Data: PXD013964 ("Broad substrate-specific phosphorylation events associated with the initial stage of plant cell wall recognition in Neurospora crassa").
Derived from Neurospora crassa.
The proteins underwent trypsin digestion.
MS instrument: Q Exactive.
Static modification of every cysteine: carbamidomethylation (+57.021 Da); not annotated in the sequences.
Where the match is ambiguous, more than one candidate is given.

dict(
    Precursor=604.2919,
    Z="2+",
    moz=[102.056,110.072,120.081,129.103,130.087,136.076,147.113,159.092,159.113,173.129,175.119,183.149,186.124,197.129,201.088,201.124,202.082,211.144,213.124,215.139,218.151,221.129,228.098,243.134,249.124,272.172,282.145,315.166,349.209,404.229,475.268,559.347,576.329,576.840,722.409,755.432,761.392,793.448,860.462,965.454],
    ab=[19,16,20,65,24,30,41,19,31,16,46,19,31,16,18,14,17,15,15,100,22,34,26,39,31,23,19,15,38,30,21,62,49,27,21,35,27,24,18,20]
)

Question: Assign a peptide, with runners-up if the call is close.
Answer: LENGSMTAWAK
Est. probability: 99%

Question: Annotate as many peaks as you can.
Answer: a_2 (215.139), y_1-H2O (129.103), y_1 (147.113), b_2 (243.134), y_3 (404.229), y_1-NH3 (130.087), y_2 (218.151), y_4 (475.268), y_9 (965.454), imm W (159.092), imm E (102.056), y_2-NH3 (201.124)

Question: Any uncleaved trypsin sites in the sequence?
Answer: No missed cleavages.

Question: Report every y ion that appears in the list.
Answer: y1, y2, y3, y4 and y9.

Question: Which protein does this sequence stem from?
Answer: Ran GTPase activating protein 1 (NCU03207, Q7SGW2), residues 178 to 188.

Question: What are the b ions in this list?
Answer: b2.